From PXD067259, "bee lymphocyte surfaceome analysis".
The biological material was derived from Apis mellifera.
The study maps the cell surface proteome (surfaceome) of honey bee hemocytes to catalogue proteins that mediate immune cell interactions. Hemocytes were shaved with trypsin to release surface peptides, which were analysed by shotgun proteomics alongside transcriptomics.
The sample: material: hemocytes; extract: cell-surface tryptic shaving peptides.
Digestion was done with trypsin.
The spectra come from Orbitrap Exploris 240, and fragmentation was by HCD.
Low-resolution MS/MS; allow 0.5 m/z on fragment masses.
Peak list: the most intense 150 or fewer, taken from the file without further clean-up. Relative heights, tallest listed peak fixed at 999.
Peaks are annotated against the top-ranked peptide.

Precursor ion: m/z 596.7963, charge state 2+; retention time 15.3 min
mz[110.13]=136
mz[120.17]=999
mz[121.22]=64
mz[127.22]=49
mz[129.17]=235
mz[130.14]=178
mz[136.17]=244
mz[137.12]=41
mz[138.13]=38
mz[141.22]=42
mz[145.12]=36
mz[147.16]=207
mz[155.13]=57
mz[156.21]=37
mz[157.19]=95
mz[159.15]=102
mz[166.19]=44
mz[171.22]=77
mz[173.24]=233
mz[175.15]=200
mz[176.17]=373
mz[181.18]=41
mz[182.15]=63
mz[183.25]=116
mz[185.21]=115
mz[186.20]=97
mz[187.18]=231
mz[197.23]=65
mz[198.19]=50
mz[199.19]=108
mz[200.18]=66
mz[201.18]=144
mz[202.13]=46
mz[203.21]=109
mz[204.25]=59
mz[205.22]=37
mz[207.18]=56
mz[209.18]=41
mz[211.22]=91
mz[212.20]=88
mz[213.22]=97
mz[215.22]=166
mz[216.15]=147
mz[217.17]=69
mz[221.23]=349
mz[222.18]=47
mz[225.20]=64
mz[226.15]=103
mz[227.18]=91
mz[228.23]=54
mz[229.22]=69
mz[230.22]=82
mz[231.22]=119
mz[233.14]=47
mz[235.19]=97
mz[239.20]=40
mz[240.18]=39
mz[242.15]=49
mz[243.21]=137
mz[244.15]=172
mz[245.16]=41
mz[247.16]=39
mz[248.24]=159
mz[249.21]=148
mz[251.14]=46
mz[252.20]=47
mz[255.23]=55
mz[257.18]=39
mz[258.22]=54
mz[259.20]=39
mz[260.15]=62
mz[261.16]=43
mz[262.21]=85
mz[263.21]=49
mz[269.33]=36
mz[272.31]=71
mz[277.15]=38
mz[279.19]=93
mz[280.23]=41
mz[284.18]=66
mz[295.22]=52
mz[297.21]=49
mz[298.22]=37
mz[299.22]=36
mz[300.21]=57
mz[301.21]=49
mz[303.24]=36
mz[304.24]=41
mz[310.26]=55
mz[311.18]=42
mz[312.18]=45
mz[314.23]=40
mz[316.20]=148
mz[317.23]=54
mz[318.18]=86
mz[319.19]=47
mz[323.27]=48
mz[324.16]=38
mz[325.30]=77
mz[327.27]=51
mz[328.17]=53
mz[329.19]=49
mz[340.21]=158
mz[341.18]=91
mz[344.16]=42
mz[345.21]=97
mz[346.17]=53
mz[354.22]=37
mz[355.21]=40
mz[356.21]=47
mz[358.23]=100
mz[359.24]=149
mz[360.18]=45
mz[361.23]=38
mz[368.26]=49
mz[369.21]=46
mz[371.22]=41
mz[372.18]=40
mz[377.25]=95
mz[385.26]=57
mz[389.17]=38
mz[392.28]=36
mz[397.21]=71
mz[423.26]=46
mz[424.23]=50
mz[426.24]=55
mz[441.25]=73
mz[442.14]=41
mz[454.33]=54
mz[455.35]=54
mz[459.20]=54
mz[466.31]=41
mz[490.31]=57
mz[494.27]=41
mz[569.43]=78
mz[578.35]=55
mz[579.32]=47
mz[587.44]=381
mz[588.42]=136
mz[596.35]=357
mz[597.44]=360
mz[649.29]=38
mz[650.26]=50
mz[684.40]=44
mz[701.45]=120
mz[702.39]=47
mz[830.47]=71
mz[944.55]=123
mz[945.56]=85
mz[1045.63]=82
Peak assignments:
y1-H2O: 129.17
y1: 147.16
a2: 221.23
y2-H2O: 230.22
b2-H2O or y2-NH3: 231.22
y2: 248.24
b3-H2O: 345.21
y3-H2O: 359.24
y3: 377.25
y4: 490.31
y5-H2O: 569.43
y5: 587.44
y5 isotope: 588.42
y6: 701.45
y6 isotope: 702.39
y7: 830.47
y8: 944.55
y9: 1045.63
Proposed sequence: FTNENPLETK [0.99]
Formula: C52H81N13O19
Calculated mass: 1191.5772 Da
Intensity explained: 19%
Cleavages seen: 9 of 9